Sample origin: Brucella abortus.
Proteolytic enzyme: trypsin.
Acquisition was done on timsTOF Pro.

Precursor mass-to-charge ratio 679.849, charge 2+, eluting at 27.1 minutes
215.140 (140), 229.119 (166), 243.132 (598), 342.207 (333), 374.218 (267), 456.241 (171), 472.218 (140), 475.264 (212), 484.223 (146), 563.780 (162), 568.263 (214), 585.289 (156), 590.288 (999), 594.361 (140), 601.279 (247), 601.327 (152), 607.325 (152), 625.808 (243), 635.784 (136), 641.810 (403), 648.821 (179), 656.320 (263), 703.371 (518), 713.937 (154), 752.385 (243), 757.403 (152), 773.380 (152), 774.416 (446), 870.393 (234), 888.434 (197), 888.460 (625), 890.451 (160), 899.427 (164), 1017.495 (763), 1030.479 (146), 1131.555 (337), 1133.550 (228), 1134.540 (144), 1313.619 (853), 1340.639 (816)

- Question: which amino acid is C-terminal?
  Arginine, written R.

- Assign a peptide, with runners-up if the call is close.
  - ELVENAIDAGATR, probability 0.99

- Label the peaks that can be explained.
  y6 590.288
y10 1017.495
y9 888.460
b2 243.132
y7 703.371
y8 774.416
b3 342.207
b6 656.320
b7-17 752.385
b5-17 568.263
y5 475.264
internal-VE 229.119
b5 585.289
a2 215.140

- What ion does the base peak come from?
  The ion y6 gives the peak at m/z 590.288; it corresponds to the last 6 residues (DAGATR), charge 1+.

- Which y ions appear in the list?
  y5, y6, y7, y8, y9 and y10.

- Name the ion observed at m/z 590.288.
  Ion: y6. m/z: 590.288. Corresponds to the last 6 residues (DAGATR), charge 1+.

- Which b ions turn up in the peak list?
  b2, b3, b5 and b6.